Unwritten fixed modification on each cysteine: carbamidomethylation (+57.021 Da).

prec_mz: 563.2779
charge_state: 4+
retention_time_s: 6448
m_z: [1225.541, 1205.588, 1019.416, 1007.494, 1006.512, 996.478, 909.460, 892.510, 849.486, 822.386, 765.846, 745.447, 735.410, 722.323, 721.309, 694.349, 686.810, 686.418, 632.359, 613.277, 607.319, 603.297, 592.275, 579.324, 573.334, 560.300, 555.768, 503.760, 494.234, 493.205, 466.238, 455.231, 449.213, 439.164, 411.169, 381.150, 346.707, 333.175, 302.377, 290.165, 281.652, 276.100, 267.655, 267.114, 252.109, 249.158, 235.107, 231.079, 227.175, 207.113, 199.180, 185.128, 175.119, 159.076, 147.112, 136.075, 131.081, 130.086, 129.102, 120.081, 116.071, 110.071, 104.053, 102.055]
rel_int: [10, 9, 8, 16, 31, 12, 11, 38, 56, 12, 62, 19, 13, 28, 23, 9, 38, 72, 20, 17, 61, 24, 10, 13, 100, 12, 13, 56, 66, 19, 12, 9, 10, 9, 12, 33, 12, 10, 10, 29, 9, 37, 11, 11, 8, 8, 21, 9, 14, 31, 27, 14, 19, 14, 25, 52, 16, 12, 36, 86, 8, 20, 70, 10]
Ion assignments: 120.081 immonium F, 494.234 b5+, 765.846 y13++, 607.319 b6+, 686.810 y11++, 129.102 y1-H2O+, 381.150 b4+, 722.323 y12++, 147.112 y1+, 721.309 y6+, 110.071 immonium H, 493.205 y4+, 613.277 y10++, 555.768 y9++, 579.324 a6+, 130.086 y1-NH3+, 466.238 a5+, 822.386 y14++, 996.478 y8+, 333.175 y3+, 592.275 y5+, 102.055 immonium E, 1225.541 y10+, 252.109 b3+
Ranked matches:
- GGHEIILSAFDNFKEVCGEK, probability 99%
PTMs: only the fixed ones
Formula: C99H152N26O32S
Mass error: +1.7 ppm
Intensity explained: 40%
Bonds covered: 15 of 19
Residues whose order the peaks leave open: G1-H3, F13-K14, G18-E19

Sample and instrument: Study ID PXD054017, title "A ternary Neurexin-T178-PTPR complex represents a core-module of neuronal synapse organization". Species listed for the study: Mus musculus and Rattus norvegicus. Recorded for this sample: material: brain membrane fraction; treatment: none (input membranes); method: Q Exactive HF-X, HCD top25. The peptides result from digestion with trypsin. MS2 fragmentation method: HCD.